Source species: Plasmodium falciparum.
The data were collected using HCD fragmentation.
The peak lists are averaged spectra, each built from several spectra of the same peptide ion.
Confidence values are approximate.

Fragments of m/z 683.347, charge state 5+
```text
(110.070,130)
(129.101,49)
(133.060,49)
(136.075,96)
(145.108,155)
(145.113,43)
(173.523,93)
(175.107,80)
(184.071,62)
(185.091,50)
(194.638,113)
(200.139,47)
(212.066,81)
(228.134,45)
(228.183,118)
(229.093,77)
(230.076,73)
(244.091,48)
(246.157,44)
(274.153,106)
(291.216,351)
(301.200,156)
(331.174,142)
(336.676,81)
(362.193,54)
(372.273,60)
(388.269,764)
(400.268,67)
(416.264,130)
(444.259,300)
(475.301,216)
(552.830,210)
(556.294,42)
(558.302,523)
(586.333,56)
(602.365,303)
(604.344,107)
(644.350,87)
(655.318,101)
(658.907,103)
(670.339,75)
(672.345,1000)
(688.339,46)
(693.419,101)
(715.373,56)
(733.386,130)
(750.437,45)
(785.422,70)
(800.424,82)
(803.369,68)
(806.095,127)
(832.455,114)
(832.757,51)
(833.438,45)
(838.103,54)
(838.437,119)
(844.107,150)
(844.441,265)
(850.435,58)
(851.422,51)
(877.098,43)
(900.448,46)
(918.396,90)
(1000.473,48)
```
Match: (itraq4)-EGLNNINGEK(itraq4)NDDNNS(ph)IVK(itraq4)VEESPK(itraq4)
Confidence in the match: 0.99
Modifications: an iTRAQ 4-plex tag on the N-terminus, an iTRAQ 4-plex tag on K10, phosphorylation on S16, an iTRAQ 4-plex tag on K19 and an iTRAQ 4-plex tag on K25 | Formula: C129[13C]12H235N38[15N]4O53P | Matched intensity: 69% | Protein: P-type sodium-transporting ATPase4 (ATP4, A0A143ZZK9) | Protein positions: 88-112 | Protein's organism: Plasmodium falciparum | Residues the ladder does not order: N7-D13, N14-S16
Matched peaks: 672.345 [b5]; 388.269 [y2]; 558.302 [b4]; 291.216 [y1]; 602.365 [y8²⁺]; 444.259 [b3]; 475.301 [y3]; 552.830 [y7²⁺]; 145.108 [cleaved tag]; 331.174 [b2]; 416.264 [a3]; 733.386 [y5]; 832.455 [y6]; 194.638 [y2²⁺]; 604.344 [y4]; 274.153 [b1]; 658.907 [y9²⁺]; 693.419 [y10-H3PO4²⁺]; 655.318 [b5-NH3]; 644.350 [a5]; 229.093 [NN internal]; 230.076 [ND internal]; 785.422 [b6]; 372.273 [VK(itraq4) internal]; 715.373 [y5-H2O]; 586.333 [y4-H2O]; 851.422 [b13²⁺]; 185.091 [SP internal]; 200.139 [LN-CO internal]; 750.437 [y11-H3PO4²⁺]; 228.134 [LN internal]; 246.157 [a1]